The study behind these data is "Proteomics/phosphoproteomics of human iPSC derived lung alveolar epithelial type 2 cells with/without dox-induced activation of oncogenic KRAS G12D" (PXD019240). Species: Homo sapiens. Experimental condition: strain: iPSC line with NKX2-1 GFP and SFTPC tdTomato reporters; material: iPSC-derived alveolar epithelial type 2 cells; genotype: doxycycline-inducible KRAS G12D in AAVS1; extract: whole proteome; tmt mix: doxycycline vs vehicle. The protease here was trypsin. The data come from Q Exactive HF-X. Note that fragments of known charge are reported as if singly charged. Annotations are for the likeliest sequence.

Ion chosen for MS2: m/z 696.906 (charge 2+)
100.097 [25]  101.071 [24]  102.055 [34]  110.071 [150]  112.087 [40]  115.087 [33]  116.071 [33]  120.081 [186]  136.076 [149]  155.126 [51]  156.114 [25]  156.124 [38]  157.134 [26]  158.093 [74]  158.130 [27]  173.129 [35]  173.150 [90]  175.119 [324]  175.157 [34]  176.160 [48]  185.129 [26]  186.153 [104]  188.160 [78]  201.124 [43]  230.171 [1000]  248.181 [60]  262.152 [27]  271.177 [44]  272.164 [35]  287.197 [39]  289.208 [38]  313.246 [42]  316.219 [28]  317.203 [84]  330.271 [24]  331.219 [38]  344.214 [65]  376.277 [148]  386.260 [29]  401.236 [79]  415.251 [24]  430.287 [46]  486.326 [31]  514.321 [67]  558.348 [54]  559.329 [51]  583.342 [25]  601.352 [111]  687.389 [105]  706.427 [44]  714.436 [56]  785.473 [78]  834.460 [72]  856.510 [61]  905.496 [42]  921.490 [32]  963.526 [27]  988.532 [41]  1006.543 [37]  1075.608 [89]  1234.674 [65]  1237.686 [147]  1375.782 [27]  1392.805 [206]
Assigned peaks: 101.071 imm Q | 102.055 imm E | 112.087 imm R-NH3 | 120.081 imm F | 158.093 y1-NH3 | 175.119 y1 | 230.171 tag ion | 271.177 y2-NH3 | 272.164 internal ATV | 289.208 a1 | 317.203 b1 | 430.287 b2 | 558.348 b3 | 687.389 b4 | 706.427 y6 | 834.460 b5 | 905.496 b6 | 963.526 y8 | 988.532 b7-H2O | 1006.543 b7 | 1392.805 parent
Best match: [TMT6plex]-SLQEFATVLR [0.99]
Mods: a TMT 6/10/11-plex tag on the N-terminus; Elemental formula: C60[13C]4H106N15[15N]O18; Calculated monoisotopic mass: 1391.7976 Da; Intensity explained: 51%; Cleavages seen: 8 of 9; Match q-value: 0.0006; Source protein: Rho GTPase-activating protein 26 (ARHGAP26, Q9UNA1); Position in protein: 86-95